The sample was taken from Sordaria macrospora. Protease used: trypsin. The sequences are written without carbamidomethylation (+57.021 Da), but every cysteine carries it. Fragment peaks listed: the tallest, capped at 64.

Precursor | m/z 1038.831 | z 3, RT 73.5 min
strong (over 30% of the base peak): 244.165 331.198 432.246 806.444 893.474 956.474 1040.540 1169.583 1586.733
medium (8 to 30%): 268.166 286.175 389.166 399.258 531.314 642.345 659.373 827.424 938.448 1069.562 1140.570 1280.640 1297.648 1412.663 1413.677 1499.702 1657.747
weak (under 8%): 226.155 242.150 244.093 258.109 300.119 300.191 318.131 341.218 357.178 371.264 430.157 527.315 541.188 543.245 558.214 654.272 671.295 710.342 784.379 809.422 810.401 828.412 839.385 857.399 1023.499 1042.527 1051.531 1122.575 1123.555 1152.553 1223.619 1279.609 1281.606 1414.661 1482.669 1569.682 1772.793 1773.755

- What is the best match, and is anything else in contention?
  - VSVLQDGQEIATTDASSDQEFSFQVTSPK: firm

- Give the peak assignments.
  y2-18 226.16; LQ internal 242.15; QD internal 244.09; y2 244.17; QE internal 258.11; b3-18 268.17; b3 286.18; TTD-18 internal 300.12; SVL internal 300.19; TTD internal 318.13; y3 331.20; VLQ internal 341.22; LQD internal 357.18; a4 371.26; ATTD internal 389.17; b4 399.26; DGQE internal 430.16; y4 432.25; b5 527.32; y5 531.31; b6 642.35; y6 659.37; y7 806.44; b8-18 809.42; b8-17 810.40; b8 827.42; y8 893.47; b9-18 938.45; b9 956.47; y9 1040.54; b10-18 1051.53; b10 1069.56; b11-18 1122.58; b11-17 1123.56; y10-17 1152.55; y10 1169.58; b12-18 1223.62; y11 1297.65; y12 1412.66; y12 M+1 1413.68; y13-17 1482.67; y13 1499.70; y14 1586.73; y16 1772.79

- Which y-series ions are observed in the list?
  y2, y3, y4, y5, y6, y7, y8, y9, y10, y11, y12, y13, y14 and y16.